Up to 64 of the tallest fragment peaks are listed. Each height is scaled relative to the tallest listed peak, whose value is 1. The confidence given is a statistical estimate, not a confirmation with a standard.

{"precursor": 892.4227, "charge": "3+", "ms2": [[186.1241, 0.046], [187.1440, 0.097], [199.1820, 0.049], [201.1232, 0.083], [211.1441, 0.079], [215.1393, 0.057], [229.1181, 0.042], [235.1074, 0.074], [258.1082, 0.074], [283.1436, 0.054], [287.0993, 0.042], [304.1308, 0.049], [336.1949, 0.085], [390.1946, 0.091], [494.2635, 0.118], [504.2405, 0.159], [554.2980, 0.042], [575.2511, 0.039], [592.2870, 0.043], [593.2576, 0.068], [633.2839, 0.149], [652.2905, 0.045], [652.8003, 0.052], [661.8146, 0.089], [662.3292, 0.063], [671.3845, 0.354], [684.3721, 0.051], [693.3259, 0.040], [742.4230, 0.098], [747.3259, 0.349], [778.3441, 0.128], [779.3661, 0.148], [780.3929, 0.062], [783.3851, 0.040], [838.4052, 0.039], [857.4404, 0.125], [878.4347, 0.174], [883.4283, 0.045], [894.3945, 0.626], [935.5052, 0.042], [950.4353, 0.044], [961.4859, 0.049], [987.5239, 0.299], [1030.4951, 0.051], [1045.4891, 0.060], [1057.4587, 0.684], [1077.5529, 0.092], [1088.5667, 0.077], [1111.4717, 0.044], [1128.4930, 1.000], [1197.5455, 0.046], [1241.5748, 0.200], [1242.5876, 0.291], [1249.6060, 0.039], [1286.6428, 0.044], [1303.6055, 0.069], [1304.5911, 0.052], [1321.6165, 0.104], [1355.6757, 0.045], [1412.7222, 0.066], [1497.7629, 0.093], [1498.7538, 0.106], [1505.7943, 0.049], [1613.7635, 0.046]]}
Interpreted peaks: y3 = 390.19, y4 = 504.24, y5 = 633.28, y6 = 747.33, y7 = 894.39, y8 = 1057.46, y9 = 1128.49, y10 = 1241.57, y2-NH3 = 201.12, y9-NH3 = 1111.47, b3-H2O = 258.11, b6-H2O = 593.26, b11-H2O = 1045.49, int YA = 235.11, int ND[+57.0215] = 287.10, y10 isotope = 1242.59
Likeliest peptide: TSSYATGPANLGNSLIAYFNEND[+57.0215]AK
Reliability: 0.40
Also possible: other, probability 0.60

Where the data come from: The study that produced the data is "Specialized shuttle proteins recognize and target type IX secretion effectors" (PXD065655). Organism: Flavobacterium johnsoniae. Sample conditions: strain: CJ1827 (streptomycin-resistant derivative of ATCC 17061); material: cell lysate; medium: Casitone Yeast Extract (CYE); extract: anti-GFP co-immunoprecipitation after DSSO cross-linking. Enzyme: trypsin. Instrument for these spectra: Q Exactive Plus. Where isotope peaks gave a fragment's charge, it was converted to its singly charged m/z.